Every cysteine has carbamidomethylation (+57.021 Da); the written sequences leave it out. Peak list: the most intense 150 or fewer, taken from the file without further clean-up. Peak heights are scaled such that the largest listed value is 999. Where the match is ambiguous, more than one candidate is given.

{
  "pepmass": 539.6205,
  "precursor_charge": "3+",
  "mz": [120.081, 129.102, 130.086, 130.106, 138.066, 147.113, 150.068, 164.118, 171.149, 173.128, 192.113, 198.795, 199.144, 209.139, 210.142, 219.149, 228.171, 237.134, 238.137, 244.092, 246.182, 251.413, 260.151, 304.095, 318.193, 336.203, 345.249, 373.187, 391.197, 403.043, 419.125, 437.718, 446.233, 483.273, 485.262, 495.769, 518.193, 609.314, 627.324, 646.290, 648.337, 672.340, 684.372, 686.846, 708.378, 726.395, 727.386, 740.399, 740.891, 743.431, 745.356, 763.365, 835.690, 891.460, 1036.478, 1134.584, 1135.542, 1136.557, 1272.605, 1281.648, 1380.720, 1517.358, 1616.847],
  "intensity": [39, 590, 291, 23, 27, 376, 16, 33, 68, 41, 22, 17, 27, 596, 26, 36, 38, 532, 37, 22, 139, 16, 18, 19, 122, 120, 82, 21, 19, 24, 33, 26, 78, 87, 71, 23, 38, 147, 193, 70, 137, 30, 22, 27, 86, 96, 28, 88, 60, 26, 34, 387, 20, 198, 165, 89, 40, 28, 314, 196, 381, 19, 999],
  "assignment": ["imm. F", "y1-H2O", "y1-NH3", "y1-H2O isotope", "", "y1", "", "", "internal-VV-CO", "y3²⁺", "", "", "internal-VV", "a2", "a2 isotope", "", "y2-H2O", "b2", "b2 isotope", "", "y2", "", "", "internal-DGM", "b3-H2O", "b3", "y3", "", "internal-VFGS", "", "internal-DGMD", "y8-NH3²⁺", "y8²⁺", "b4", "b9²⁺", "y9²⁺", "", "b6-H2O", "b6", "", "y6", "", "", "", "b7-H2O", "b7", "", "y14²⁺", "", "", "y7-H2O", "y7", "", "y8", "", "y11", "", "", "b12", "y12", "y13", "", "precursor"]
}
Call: HVVFGSVKDGMDVVK
Est. probability: 0.99
Modified residues: none
Formula: C72H117N19O21S
Theoretical neutral mass: 1615.8392 Da
Mass error: +0.3 ppm
Bond coverage: 11 of 14
Measured neutral mass: 1615.840 Da
Order taken from the database: G5-S6, G10-D12

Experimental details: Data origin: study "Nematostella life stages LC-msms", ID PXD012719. In terms of species, the sample is from Nematostella vectensis. Protein digestion was performed with trypsin. Mass spectrometer used: Q Exactive. Fragment m/z values are singly charged equivalents where a charge could be assigned, and as recorded otherwise.